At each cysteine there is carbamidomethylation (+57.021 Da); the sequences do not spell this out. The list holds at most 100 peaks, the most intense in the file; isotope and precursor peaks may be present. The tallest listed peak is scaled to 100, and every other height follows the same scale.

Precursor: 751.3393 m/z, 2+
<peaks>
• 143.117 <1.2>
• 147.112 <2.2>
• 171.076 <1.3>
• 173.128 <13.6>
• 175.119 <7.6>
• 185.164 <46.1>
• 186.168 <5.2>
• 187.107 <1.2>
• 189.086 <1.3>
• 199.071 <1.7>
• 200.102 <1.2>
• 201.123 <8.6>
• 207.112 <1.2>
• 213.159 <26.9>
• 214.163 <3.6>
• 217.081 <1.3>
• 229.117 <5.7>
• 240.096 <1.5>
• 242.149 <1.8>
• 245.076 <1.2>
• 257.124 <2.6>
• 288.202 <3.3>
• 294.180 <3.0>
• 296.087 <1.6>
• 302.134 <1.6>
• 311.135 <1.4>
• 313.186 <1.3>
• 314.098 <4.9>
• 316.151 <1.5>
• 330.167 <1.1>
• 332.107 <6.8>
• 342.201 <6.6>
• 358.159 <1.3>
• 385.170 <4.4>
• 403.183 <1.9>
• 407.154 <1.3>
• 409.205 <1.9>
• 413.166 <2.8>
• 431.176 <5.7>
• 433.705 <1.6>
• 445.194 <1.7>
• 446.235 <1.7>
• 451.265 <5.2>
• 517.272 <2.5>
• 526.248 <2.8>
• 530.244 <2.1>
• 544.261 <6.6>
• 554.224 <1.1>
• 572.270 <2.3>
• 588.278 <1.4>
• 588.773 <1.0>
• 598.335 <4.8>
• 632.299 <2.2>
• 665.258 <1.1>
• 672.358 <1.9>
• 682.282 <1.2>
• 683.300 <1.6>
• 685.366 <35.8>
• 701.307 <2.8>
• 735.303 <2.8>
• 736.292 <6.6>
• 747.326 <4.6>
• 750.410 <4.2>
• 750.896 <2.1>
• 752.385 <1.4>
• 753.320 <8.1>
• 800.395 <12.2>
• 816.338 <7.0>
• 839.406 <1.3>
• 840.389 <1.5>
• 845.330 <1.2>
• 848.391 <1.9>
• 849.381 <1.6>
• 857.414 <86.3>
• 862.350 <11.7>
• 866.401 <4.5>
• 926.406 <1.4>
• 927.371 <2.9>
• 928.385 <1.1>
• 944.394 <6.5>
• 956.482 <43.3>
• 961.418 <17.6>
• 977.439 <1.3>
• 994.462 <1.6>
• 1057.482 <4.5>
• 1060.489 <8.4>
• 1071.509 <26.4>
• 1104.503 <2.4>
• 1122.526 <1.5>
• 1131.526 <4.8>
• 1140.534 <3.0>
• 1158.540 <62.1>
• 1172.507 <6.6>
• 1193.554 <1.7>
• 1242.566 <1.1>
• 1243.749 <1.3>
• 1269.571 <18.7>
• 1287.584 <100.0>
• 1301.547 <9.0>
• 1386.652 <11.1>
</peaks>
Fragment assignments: 173.128 is a2, 1301.547 is y10, 201.123 is b2, 816.338 is y6, 1172.507 is y9, 944.394 is y7, 1057.482 is y8, 294.180 is y2, 927.371 is y7-NH3, 701.307 is y5, 572.270 is y4, 147.112 is y1, 409.205 is y3, 445.194 is b4, 683.300 is y5-H2O, 330.167 is b3
Candidate: SLEDLQDEYDFK [fairly confident]
Formula: C66H96N14O26 | Monoisotopic mass: 1500.6620 Da | Error: +1.3 ppm | Share of listed intensity explained: 10% | Cleavages seen: 10 of 11 | Source protein: Signal transducer and activator of transcription 1-alpha/beta (STAT1, P42224) | Location: 162-173 | Measured neutral mass: 1500.664 Da

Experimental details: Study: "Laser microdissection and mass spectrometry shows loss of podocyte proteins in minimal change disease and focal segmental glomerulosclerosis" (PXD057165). Sample organism: Homo sapiens. Sample conditions: material: kidney glomeruli (laser-microdissected, FFPE biopsy); clinical group: membranous nephropathy. Proteins were proteolysed with trypsin. The experiment used Q Exactive as its mass spectrometer.